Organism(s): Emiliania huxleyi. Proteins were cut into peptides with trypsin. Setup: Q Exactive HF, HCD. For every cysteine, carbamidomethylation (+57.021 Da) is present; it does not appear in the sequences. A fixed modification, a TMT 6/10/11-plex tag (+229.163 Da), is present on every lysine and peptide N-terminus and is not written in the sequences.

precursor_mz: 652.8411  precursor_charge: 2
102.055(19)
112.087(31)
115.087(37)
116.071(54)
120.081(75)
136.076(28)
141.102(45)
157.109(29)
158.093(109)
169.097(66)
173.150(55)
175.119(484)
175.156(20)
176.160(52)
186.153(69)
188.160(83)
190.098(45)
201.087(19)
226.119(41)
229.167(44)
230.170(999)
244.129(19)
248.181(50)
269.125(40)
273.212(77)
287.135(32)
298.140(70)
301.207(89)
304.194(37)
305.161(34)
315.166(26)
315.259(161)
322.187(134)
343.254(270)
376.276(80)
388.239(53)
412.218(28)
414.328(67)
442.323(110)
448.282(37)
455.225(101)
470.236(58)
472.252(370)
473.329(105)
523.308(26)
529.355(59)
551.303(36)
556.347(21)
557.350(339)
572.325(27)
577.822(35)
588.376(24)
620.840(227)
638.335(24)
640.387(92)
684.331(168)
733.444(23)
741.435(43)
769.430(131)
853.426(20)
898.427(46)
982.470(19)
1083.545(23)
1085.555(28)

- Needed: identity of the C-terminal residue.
  Arginine [R].

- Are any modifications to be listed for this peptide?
  Yes, namely oxidation on M4.

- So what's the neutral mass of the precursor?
  Neutral mass: 1303.668 Da; formula: (m/z − 1.00728) × 2.

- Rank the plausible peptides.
  LVDM(+15.99)EPAER - 99%

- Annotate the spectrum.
  y1 at 175.12; y4 at 472.25; b1 at 343.25; b2 at 442.32; b3 at 557.35; y1-H2O at 157.11; y1-NH3 at 158.09; y2-NH3 at 287.14; y4-NH3 at 455.23; y6-CH4SO at 684.33; y8-CH4SO at 898.43; b4-CH4SO at 640.39; b5-CH4SO at 769.43; a1 at 315.26; a2 at 414.33; a3 at 529.36; precursor-CH4SO++ at 620.84; int(EPA) at 298.14; immonium E at 102.06; immonium R-NH3 at 112.09; intact tag at 230.17

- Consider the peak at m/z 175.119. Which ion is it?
  m/z 175.119, ion y1, the last residue (R), charge 1+.

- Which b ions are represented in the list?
  b1, b2 and b3.

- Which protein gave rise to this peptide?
  Obg-like ATPase 1 (EMIHUDRAFT_422986, R1DXI8), residues 286 to 294; the same sequence is also encoded elsewhere (other genes: 1).

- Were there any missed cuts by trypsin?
  No site was missed.